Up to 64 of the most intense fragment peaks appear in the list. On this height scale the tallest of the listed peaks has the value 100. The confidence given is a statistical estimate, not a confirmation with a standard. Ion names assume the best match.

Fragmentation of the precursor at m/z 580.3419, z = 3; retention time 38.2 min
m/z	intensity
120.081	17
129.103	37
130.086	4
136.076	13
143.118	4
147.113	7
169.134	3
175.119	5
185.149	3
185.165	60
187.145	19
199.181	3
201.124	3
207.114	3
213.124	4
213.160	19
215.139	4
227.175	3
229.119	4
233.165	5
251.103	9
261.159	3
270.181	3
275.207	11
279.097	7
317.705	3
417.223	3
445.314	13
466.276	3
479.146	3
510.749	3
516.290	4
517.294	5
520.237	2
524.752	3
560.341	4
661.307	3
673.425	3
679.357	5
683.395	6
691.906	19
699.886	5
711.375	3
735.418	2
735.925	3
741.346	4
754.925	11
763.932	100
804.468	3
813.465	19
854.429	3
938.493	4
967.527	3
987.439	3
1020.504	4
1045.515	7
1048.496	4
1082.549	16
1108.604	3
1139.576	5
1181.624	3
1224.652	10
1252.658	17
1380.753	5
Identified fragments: y1 at 147.113; y2 at 275.207; y4 at 445.314; y5 at 560.341; y6 at 673.425; y12++ at 691.906; y13++ at 735.418; y14++ at 763.932; y15++ at 813.465; b2 at 213.160; b3 at 270.181; y1-H2O at 129.103; y1-NH3 at 130.086; y12-NH3++ at 683.395; y14-H2O++ at 754.925; y15-H2O++ at 804.468; a2 at 185.165; internal II-CO at 199.181; internal LD-CO at 201.124; internal II at 227.175; internal LD at 229.119; y13++ isotope at 735.925
Call: LVGSPLDRDIIDGLKK
ID confidence: 99%
Lower-ranked matches: none
PTMs: none | Elemental formula: C77H135N21O24 | Calculated monoisotopic mass: 1737.9989 Da | Mass error: +2.9 ppm | Intensity explained: 59% | Source protein: Glycerol-3-phosphate dehydrogenase (ANACAC_02734, B0MGL6) | Residues: 29-44 | Observed mass: 1738.004 Da

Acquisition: Species listed for the study: Anaerostipes caccae and Pseudoramibacter alactolyticus. Sample details: material: cells; time: mid-exponential phase. The digestion used trypsin. Acquisition details: instrument Q Exactive, fragmentation HCD.